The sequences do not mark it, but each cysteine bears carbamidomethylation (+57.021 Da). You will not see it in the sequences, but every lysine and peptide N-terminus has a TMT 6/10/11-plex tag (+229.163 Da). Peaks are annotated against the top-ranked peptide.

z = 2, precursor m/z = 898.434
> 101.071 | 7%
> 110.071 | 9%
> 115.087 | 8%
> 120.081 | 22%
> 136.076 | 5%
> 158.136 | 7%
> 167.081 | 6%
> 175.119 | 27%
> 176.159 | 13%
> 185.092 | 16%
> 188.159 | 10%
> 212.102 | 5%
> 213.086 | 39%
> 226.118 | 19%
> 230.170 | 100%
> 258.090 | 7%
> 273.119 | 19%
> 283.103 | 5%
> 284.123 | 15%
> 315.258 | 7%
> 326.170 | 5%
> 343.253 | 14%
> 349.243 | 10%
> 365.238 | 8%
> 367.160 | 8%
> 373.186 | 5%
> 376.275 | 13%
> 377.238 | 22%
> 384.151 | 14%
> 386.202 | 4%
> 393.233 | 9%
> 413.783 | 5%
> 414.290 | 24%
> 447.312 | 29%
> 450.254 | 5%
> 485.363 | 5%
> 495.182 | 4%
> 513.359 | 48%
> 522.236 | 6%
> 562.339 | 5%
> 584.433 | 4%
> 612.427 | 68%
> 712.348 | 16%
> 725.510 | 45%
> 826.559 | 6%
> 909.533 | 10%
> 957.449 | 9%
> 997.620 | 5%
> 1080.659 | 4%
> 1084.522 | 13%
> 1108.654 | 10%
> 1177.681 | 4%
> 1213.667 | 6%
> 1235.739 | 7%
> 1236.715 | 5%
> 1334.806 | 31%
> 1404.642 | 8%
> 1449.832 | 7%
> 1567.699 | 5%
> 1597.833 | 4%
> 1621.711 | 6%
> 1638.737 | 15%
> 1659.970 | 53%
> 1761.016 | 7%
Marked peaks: y1 +R = 175.119, y9 = 1084.522, b1 +Y = 393.233, b2 +G = 450.254, b4 +FD = 712.348, b7 +TGS = 957.449, a1 = 365.238, imm F = 120.081, imm Y = 136.076, intact tag = 230.170
Sequence: YGFDTGSPCFFLR, 0.90
Elemental formula: C81[13C]4H119N18[15N]O22S | Calculated mass: 1794.8602 Da | Matched intensity: 23% | Bonds covered: 5 of 12 | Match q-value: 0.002 | Protein's organism: Nematostella vectensis

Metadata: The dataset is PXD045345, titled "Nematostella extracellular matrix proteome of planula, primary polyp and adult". Organism of origin: Nematostella vectensis. The study defines the extracellular matrix proteome (matrisome) of the sea anemone Nematostella vectensis and how it changes across life stages. Decellularized mesoglea from planula larvae (3 dpf), primary polyps (10 dpf) and adults was analysed in biological triplicates by TMT9plex quantitative proteomics with high pH fractionation. Experimental condition: material: decellularized mesoglea (extracellular matrix). For digestion, trypsin was used. The mass spectrometer used for acquisition was Q Exactive.